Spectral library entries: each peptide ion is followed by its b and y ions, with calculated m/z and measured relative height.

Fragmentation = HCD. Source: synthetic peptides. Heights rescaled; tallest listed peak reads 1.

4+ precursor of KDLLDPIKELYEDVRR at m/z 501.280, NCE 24
175.119 (0.040) <y1+>
215.648 (0.490) <y3++>
273.161 (0.035) <y4++>
403.219 (0.035) <y9+++>
419.214 (0.012) <y6++>
473.265 (1.000) <y11+++>
486.601 (0.010) <b12+++>
540.278 (0.091) <y8++>
549.302 (0.030) <y13+++>
557.966 (0.013) <b14+++>
583.345 (0.066) <b10++>
585.324 (0.271) <b5+>
586.996 (0.083) <y14+++>
604.325 (0.163) <y9++>
625.339 (0.356) <y15+++>
660.867 (0.016) <y10++>
682.377 (0.018) <b6+>
709.394 (0.026) <y11++>
729.398 (0.015) <b12++>
766.907 (0.016) <y12++>
786.911 (0.174) <b13++>
795.461 (0.025) <b7+>
823.449 (0.016) <y13++>

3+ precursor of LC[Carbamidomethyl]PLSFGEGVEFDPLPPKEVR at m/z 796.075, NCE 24
175.119 (0.015) <y1+>
274.122 (0.363) <b2+>
274.187 (0.029) <y2+>
363.219 (0.042) <y6++>
371.175 (0.015) <b3+>
403.230 (0.004) <y3+>
468.287 (0.051) <y8++>
484.259 (0.023) <b4+>
571.291 (0.013) <b5+>
599.335 (0.009) <y10++>
628.378 (0.011) <y5+>
663.856 (0.014) <y11++>
713.390 (0.008) <y12++>
718.359 (0.009) <b6+>
725.430 (0.074) <y6+>
741.901 (0.043) <y13++>
806.422 (0.012) <y14++>
834.933 (0.102) <y15++>
904.423 (0.005) <b8+>
908.467 (0.078) <y16++>
935.567 (0.098) <y8+>
951.983 (0.168) <y17++>
1008.525 (0.031) <y18++>
1050.594 (0.012) <y9+>
1057.052 (1.000) <y19++>
1197.663 (0.010) <y10+>
1326.705 (0.008) <y11+>
1451.651 (0.006) <b13+>
1482.795 (0.004) <y13+>

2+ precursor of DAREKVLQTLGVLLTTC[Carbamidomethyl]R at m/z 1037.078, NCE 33
175.119 (0.151) <y1+>
187.071 (0.020) <b2+>
335.150 (0.031) <y2+>
343.172 (0.050) <b3+>
436.197 (0.016) <y3+>
472.215 (0.038) <b4+>
537.245 (0.023) <y4+>
600.310 (0.023) <b5+>
650.329 (0.016) <y5+>
655.875 (0.014) <b12++>
699.378 (0.020) <b6+>
763.413 (0.022) <y6+>
812.462 (0.032) <b7+>
862.482 (0.018) <y7+>
919.503 (0.062) <y8+>
940.521 (0.023) <b8+>
944.046 (0.033) <y16++>
979.564 (1.000) <y17++>
1133.635 (0.046) <y10+>
1261.693 (0.043) <y11+>
1374.777 (0.050) <y12+>
1473.846 (0.030) <y13+>

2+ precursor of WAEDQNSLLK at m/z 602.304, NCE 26
147.113 (0.196) <y1+>
258.124 (0.440) <b2+>
260.197 (0.149) <y2+>
373.281 (0.054) <y3+>
387.166 (0.094) <b3+>
460.313 (0.073) <y4+>
473.746 (0.011) <y8++>
502.193 (0.066) <b4+>
509.264 (0.014) <y9++>
574.356 (0.141) <y5+>
630.252 (0.010) <b5+>
702.414 (0.153) <y6+>
744.295 (0.007) <b6+>
817.441 (0.367) <y7+>
831.327 (0.007) <b7+>
944.411 (0.013) <b8+>
946.484 (1.000) <y8+>
1017.521 (0.597) <y9+>
1057.495 (0.025) <b9+>

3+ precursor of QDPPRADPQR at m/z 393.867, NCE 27
175.119 (0.069) <y1+>
200.619 (0.022) <y3++>
244.093 (0.047) <b2+>
303.178 (0.011) <y2+>
333.172 (0.002) <b6++>
341.146 (0.002) <b3+>
371.701 (0.058) <y6++>
400.230 (0.639) <y3+>
420.228 (0.426) <y7++>
439.212 (0.003) <b8++>
468.754 (1.000) <y8++>
515.257 (0.006) <y4+>
526.268 (0.020) <y9++>
586.294 (0.019) <y5+>
665.337 (0.006) <b6+>

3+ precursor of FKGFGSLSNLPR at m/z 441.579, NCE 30
136.589 (0.027) <y2++>
175.119 (0.150) <y1+>
193.132 (0.015) <y3++>
272.172 (0.487) <y2+>
276.171 (0.055) <b2+>
293.669 (0.026) <y5++>
312.661 (0.008) <b6++>
333.192 (0.027) <b3+>
350.211 (0.006) <y6++>
385.256 (0.297) <y3+>
412.719 (0.008) <b8++>
480.261 (0.015) <b4+>
499.299 (0.572) <y4+>
537.282 (0.035) <b5+>
586.331 (1.000) <y5+>
624.314 (0.271) <b6+>
699.415 (0.046) <y6+>
737.398 (0.070) <b7+>
824.430 (0.009) <b8+>
843.468 (0.017) <y8+>
938.473 (0.042) <b9+>

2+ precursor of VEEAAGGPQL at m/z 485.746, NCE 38
132.102 (0.976) <y1+>
229.118 (1.000) <b2+>
260.160 (0.151) <y2+>
357.213 (0.463) <y3+>
358.161 (0.384) <b3+>
429.198 (0.179) <b4+>
500.235 (0.066) <b5+>
557.257 (0.077) <b6+>
614.278 (0.278) <b7+>

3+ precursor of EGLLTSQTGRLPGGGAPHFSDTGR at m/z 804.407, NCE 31
175.119 (0.042) <y1+>
187.071 (0.180) <b2+>
300.155 (0.318) <b3+>
333.188 (0.239) <y3+>
410.191 (0.085) <y7++>
413.239 (0.045) <b4+>
458.717 (0.317) <y8++>
535.247 (0.088) <y5+>
628.294 (0.106) <y13++>
682.315 (0.175) <y6+>
684.836 (0.023) <y14++>
791.398 (0.135) <y16++>
819.374 (0.081) <y7+>
841.922 (0.205) <y17++>
865.453 (0.047) <b18++>
905.951 (0.195) <y18++>
916.427 (0.213) <y8+>
949.467 (0.639) <y19++>
999.991 (1.000) <y20++>
1040.016 (0.058) <b21++>
1043.548 (0.048) <b10+>
1056.533 (0.335) <y21++>
1113.075 (0.035) <y22++>
1156.632 (0.066) <b11+>
1255.581 (0.094) <y13+>
1495.786 (0.095) <b16+>

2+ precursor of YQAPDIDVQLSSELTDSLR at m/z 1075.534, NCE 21
175.119 (0.056) <y1+>
288.203 (0.016) <y2+>
292.129 (0.247) <b2+>
363.166 (0.305) <b3+>
375.235 (0.079) <y3+>
490.262 (0.054) <y4+>
575.246 (0.055) <b5+>
591.310 (0.089) <y5+>
688.330 (0.187) <b6+>
704.394 (0.076) <y6+>
803.357 (0.097) <b7+>
833.436 (0.050) <y7+>
894.455 (1.000) <y16++>
902.425 (0.136) <b8+>
920.468 (0.109) <y8+>
929.973 (0.918) <y17++>
994.003 (0.031) <y18++>
1007.500 (0.274) <y9+>
1030.484 (0.098) <b9+>
1120.584 (0.181) <y10+>
1143.568 (0.127) <b10+>
1230.600 (0.057) <b11+>
1248.643 (0.231) <y11+>
1317.632 (0.015) <b12+>
1347.711 (0.107) <y12+>
1446.675 (0.033) <b13+>
1462.738 (0.224) <y13+>
1559.759 (0.040) <b14+>
1575.822 (0.046) <y14+>
1660.807 (0.019) <b15+>
1690.849 (0.012) <y15+>
1775.833 (0.025) <b16+>
1787.902 (0.259) <y16+>
1858.939 (0.085) <y17+>
1975.949 (0.013) <b18+>

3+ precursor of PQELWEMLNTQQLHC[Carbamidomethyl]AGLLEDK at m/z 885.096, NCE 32
147.113 (0.220) <y1+>
226.119 (1.000) <b2+>
262.140 (0.480) <y2+>
355.161 (0.946) <b3+>
391.182 (0.187) <y3+>
468.245 (0.524) <b4+>
504.266 (0.220) <y4+>
521.753 (0.131) <y9++>
654.325 (0.098) <b5+>
674.372 (0.192) <y6+>
745.409 (0.177) <y7+>
756.877 (0.112) <y13++>
783.367 (0.130) <b6+>
813.899 (0.189) <y14++>
870.441 (0.114) <y15++>
905.440 (0.298) <y8+>
914.408 (0.089) <b7+>
935.961 (0.258) <y16++>
1000.482 (0.128) <y17++>
1027.492 (0.137) <b8+>
1042.499 (0.443) <y9+>
1093.522 (0.191) <y18++>
1150.064 (0.101) <y19++>
1155.583 (0.168) <y10+>
1214.585 (0.078) <y20++>
1283.641 (0.112) <y11+>
1512.748 (0.093) <y13+>
1626.790 (0.100) <y14+>